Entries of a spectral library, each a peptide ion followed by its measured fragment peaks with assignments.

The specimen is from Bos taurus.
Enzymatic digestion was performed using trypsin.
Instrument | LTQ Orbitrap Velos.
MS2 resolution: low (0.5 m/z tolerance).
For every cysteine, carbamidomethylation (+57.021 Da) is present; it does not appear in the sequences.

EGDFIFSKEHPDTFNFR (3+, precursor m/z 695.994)
BEGIN PEAKS
mz:403.23 intensity:10
mz:431.23 intensity:10 id:b4-H2O or y10+++
mz:439.94 intensity:5
mz:448.98 intensity:22 id:b4 or y7++
mz:482.35 intensity:4
mz:502.46 intensity:3
mz:508.25 intensity:4
mz:508.98 intensity:4
mz:516.19 intensity:7
mz:517.44 intensity:8 id:y8++
mz:518.29 intensity:3
mz:544.30 intensity:4
mz:546.74 intensity:4
mz:573.01 intensity:11 id:y9-H2O++
mz:582.06 intensity:8
mz:583.26 intensity:5
mz:586.72 intensity:5
mz:587.38 intensity:4
mz:589.87 intensity:4
mz:591.07 intensity:4
mz:595.94 intensity:29 id:b10++ or y14+++
mz:601.30 intensity:5
mz:618.48 intensity:3
mz:619.45 intensity:4
mz:629.46 intensity:6
mz:630.41 intensity:3
mz:634.33 intensity:5
mz:645.84 intensity:6 id:y10++
mz:653.21 intensity:15 id:y16+++
mz:654.37 intensity:4
mz:660.64 intensity:5
mz:661.62 intensity:3
mz:665.66 intensity:5
mz:666.78 intensity:4
mz:667.51 intensity:4
mz:669.24 intensity:4
mz:734.12 intensity:3
mz:753.74 intensity:5
mz:754.64 intensity:6
mz:763.15 intensity:100 id:y12++
mz:764.13 intensity:22
mz:771.72 intensity:4
mz:790.33 intensity:6
mz:799.50 intensity:4 id:y6
mz:811.76 intensity:3
mz:818.00 intensity:6
mz:819.70 intensity:24 id:y13++
mz:820.59 intensity:7
mz:824.21 intensity:4
mz:825.39 intensity:3
mz:856.95 intensity:3
mz:862.76 intensity:11
mz:869.70 intensity:4
mz:874.42 intensity:3
mz:892.89 intensity:4
mz:893.79 intensity:3
mz:896.46 intensity:22 id:y7
mz:897.48 intensity:10 id:y7 M+1
mz:898.43 intensity:3
mz:923.77 intensity:3
mz:951.15 intensity:5
mz:981.51 intensity:4
mz:996.46 intensity:3
mz:1173.52 intensity:3
END PEAKS
Confidence: 99%